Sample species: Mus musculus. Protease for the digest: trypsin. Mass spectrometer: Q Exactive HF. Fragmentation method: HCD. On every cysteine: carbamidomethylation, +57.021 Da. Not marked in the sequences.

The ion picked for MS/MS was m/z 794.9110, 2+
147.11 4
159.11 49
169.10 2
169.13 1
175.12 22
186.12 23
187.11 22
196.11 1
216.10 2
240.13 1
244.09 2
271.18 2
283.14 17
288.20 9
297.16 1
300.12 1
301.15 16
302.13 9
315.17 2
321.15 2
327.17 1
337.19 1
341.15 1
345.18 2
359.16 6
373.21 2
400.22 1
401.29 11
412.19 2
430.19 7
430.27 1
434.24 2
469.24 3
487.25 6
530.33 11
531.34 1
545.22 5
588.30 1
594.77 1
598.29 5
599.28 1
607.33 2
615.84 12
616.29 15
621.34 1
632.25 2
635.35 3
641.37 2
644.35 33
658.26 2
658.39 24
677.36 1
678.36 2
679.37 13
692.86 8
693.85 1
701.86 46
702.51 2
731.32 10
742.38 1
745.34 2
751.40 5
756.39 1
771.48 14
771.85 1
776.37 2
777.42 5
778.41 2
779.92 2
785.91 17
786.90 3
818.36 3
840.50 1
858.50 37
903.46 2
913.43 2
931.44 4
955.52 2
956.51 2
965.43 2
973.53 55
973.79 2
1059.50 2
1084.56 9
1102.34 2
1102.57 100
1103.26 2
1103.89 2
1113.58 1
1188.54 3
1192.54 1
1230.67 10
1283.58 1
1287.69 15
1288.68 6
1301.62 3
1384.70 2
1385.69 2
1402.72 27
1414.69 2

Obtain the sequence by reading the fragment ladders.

Precursor: m/z 794.9110; charge: 2+; neutral mass: 1587.807 Da.

y series | from C-terminus | start H2O + H+ (19.018):
y1 175.12: +156.10 = R
y2 288.20: +113.08 = L/I
y3 401.29: +113.09 = L/I
y4 530.33: +129.04 = E
y5 658.39: +128.06 = Q
y6 771.48: +113.09 = L/I
y7 858.50: +87.02 = S
y8 973.53: +115.03 = D
y9 1102.57: +129.04 = E
y10 1230.67: +128.10 = K
y11 1287.69: +57.02 = G
y12 1402.72: +115.03 = D
Remainder from the last y ion to MH+: 186.09 = a mass that would fit W, or S + V

Starting from a proton (1.007), the b series reads from the N-terminus:
b2 187.11: +186.10 = a mass that would fit S + V
b3 302.13: +115.02 = D
b4 359.16: +57.03 = G
b5 487.25: +128.09 = K
b6 616.29: +129.04 = E
b7 731.32: +115.03 = D
b8 818.36: +87.04 = S
b9 931.44: +113.08 = L/I
b10 1059.50: +128.06 = Q
b11 1188.54: +129.04 = E
b12 1301.62: +113.08 = L/I
From the last b ion to the whole peptide (MH+, less water): 269.18 = a mass that would fit L/I + R

Putting the steps together: [gap 186.10]DGKEDSLQELLR. This is not a full sequence. L is written for L/I.

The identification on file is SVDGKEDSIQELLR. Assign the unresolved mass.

186.10 = SV (calculated 186.100)
Calculated mass 1587.810 Da; observed 1587.807 Da.

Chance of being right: 0.99
Annotation: 159.11: a2+, 169.10: b2-H2O+, 175.12: y1+, 186.12: internal GK, 187.11: b2+, 271.18: y2-NH3+, 288.20: y2+, 297.16: internal GKE-H2O, 301.15: internal DGK, 302.13: b3+, 315.17: internal GKE, 341.15: b4-H2O+, 359.16: b4+, 401.29: y3+, 430.19: internal DGKE, 469.24: b5-H2O+, 487.25: b5+, 530.33: y4+, 588.30: a6+, 594.77: b11++, 598.29: b6-H2O+, 615.84: y10++, 616.29: b6+, 635.35: y11-H2O++, 641.37: y5-NH3+, 644.35: y11++, 658.39: y5+, 692.86: y12-H2O++, 701.86: y12++, 731.32: b7+, 751.40: y13++, 771.48: y6+, 785.91: precursor-H2O++, 818.36: b8+, 840.50: y7-H2O+, 858.50: y7+, 913.43: b9-H2O+, 931.44: b9+, 955.52: y8-H2O+, 956.51: y8-NH3+, 973.53: y8+, 1059.50: b10+, 1084.56: y9-H2O+, 1102.57: y9+, 1188.54: b11+, 1230.67: y10+, 1287.69: y11+, 1301.62: b12+, 1384.70: y12-H2O+, 1385.69: y12-NH3+, 1402.72: y12+